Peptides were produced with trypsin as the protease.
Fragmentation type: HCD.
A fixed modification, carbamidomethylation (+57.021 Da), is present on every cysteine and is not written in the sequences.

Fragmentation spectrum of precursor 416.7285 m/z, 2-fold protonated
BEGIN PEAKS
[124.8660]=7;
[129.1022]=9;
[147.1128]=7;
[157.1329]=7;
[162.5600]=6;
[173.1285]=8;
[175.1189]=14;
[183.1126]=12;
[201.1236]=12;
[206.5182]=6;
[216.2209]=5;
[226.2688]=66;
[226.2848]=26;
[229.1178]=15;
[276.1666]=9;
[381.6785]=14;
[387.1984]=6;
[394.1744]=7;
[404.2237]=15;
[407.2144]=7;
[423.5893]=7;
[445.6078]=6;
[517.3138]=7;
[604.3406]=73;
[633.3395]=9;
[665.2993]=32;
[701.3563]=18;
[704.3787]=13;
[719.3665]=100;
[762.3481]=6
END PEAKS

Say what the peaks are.
175.1189 is y1 +R, 276.1666 is y2 +T, 404.2237 is y3 +Q, 517.3138 is y4 +L, 604.3406 is y5 +S, 719.3665 is y6 +D, 229.1178 is b2 +ID, 387.1984 is y3-NH3, 701.3563 is y6-H2O, 201.1236 is a2

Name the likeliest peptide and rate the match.
IDSLQTR
Conf.: 0.99